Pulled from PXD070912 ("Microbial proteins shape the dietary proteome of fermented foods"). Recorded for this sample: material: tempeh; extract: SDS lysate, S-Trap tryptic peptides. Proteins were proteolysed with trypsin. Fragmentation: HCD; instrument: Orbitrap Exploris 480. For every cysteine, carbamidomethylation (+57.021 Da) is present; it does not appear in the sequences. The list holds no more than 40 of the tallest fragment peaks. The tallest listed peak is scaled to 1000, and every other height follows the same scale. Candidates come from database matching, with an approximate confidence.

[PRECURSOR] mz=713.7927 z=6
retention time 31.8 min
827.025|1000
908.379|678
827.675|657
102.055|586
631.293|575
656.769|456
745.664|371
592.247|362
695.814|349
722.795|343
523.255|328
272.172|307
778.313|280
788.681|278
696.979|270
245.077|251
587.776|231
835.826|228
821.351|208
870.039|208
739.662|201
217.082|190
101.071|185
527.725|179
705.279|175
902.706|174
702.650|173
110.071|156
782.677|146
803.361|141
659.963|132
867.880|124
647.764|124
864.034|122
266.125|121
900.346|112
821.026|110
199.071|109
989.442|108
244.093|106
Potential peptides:
#1 HQGKESEEEEEDQDEDEEQDKESQESEGSESQREPR: confident
Chemical formula: C165H253N51O83 | Precursor mass error: -0.4 ppm | Intensity explained: 79% | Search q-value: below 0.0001 | Neutral mass: 4276.713 Da
Annotated peaks:
272.172 → y2
523.255 → y9^2+
587.776 → y10^2+
631.293 → y11^2+
695.814 → y12^2+
803.361 → y14^2+
867.880 → y15^2+
989.442 → y17^2+
659.963 → y17^3+
702.650 → y18^3+
745.664 → y19^3+
788.681 → y20^3+
827.025 → y21^3+
870.039 → y22^3+
908.379 → y23^3+
266.125 → b2
527.725 → b9^2+
592.247 → b10^2+
656.769 → b11^2+
778.313 → b13^2+
835.826 → b14^2+
900.346 → b15^2+
647.764 → b11-H2O^2+
705.279 → b12-H2O^2+
199.071 → internal ES-H2O
217.082 → internal ES
244.093 → internal DQ
245.077 → internal ED
101.071 → imm(Q)
102.055 → imm(E)
110.071 → imm(H)